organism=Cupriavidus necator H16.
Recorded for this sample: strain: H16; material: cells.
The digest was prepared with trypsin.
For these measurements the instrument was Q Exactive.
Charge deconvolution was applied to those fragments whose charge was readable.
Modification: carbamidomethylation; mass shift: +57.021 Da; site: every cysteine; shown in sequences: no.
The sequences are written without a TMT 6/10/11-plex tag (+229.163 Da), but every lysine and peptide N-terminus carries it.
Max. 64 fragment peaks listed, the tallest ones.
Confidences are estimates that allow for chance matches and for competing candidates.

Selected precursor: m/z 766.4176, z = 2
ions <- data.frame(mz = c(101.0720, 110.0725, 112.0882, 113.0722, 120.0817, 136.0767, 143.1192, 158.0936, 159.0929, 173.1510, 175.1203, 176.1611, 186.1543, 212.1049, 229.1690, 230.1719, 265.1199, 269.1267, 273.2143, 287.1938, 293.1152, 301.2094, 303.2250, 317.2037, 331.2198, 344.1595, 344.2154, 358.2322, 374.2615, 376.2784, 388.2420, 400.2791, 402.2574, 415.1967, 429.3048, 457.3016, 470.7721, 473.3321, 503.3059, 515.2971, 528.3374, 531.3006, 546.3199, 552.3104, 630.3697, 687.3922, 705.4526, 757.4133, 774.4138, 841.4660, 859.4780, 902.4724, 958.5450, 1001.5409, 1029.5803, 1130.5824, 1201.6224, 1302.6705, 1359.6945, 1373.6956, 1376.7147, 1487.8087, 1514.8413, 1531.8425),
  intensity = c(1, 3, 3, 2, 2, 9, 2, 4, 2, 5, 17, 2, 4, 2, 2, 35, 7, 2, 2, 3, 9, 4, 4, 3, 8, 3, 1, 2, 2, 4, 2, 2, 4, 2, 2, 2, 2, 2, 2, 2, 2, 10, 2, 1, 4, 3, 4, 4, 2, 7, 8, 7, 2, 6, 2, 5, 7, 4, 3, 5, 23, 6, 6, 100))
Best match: TAEVGATVAAAGER (0.99)
Modifications: only the fixed ones; Formula: C61[13C]4H111N18[15N]O23; Matched intensity: 64%; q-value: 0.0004; From protein: Glutamine amidotransferase (H16_A1917, Q0KAF3); Protein positions: 211-224; Protein's organism: Cupriavidus necator
What each peak is: 112.0882 [Imm-R-NH3], 158.0936 [y1-NH3], 175.1203 [y1], 230.1719 [intact tag], 303.2250 [a1], 331.2198 [b1], 344.1595 [y3-NH3], 374.2615 [a2], 402.2574 [b2], 415.1967 [y4-NH3], 503.3059 [a3], 531.3006 [b3], 630.3697 [b4], 687.3922 [b5], 757.4133 [prec-H2O^2], 774.4138 [y8], 841.4660 [b7-H2O], 859.4780 [b7], 902.4724 [y10], 958.5450 [b8], 1001.5409 [y11], 1029.5803 [b9], 1130.5824 [y12], 1201.6224 [y13], 1531.8425 [prec]